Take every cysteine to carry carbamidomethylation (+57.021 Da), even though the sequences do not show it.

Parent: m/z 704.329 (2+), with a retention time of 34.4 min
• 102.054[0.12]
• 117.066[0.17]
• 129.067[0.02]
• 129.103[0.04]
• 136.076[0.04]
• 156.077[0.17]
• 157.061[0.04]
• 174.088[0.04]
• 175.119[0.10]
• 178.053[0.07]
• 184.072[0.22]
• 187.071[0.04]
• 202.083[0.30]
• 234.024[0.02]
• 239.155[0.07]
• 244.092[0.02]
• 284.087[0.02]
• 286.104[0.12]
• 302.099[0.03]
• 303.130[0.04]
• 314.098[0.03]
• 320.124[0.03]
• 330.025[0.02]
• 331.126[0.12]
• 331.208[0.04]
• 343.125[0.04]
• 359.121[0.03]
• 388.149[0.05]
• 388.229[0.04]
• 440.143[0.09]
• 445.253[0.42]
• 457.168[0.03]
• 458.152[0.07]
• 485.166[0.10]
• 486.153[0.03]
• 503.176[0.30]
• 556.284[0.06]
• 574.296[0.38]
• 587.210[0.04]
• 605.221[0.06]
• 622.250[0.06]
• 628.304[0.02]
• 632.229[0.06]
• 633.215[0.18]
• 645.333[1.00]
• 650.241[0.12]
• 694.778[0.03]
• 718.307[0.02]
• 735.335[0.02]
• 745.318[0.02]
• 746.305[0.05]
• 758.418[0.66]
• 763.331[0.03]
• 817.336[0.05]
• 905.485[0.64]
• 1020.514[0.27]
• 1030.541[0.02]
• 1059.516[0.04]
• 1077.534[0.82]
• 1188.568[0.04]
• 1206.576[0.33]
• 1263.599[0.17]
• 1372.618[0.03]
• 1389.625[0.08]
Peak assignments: 331.21 y3, 388.23 y4, 445.25 y5, 1077.53 y11, 1206.58 y12, 1263.60 y13, 202.08 b3, 331.13 b4, 1059.52 y11-H2O, 1188.57 y12-H2O, 184.07 b3-H2O, 117.07 a2, 174.09 a3, 303.13 a4, 244.09 int GGE, 284.09 int GED-H2O, 302.10 int GED, 359.12 int GGED, 102.05 immonium E
ID: SGGEDFLAEGGGVRG
Est. probability: 75%
Other possibilities: another sequence or form 25%
Measured neutral mass: 1406.643 Da

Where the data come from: This sample is of Homo sapiens origin. Sample conditions: material: serum. Digestion: none; peptides measured without protease treatment. Data were collected on Q Exactive.